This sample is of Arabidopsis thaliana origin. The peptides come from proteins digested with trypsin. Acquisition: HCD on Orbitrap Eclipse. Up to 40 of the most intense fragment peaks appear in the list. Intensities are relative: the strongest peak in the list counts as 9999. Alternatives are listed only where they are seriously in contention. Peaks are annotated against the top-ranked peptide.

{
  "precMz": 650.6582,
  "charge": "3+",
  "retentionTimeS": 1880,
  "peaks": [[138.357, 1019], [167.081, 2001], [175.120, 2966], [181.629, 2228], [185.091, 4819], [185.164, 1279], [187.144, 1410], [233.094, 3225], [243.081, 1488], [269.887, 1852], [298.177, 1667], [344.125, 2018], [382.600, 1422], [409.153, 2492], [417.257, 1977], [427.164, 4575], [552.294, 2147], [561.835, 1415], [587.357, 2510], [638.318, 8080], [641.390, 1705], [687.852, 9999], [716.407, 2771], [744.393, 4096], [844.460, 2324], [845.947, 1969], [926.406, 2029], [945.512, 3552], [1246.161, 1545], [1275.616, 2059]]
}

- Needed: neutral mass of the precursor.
  Evaluating 3 × (m/z − 1.00728) gives 1948.953 Da.

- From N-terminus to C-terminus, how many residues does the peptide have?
  The peptide has 18 residues.

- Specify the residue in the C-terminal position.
  Arginine (R).

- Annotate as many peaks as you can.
    175.12 y1+
  417.26 y3+
  587.36 y5+
  716.41 y6+
  844.46 y7+
  945.51 y8+
  552.29 y10++
  1275.62 y12+
  638.32 y12++
  687.85 y13++
  744.39 y14++
  243.08 b2-H2O+
  344.13 b3-H2O+
  233.09 a2+

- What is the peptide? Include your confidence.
  1. EMTTIVGDGTTQEAVNKR: 99%

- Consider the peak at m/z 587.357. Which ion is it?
  At m/z 587.357 the ion is y5+, which denotes the last 5 residues (AVNKR), charge 1+.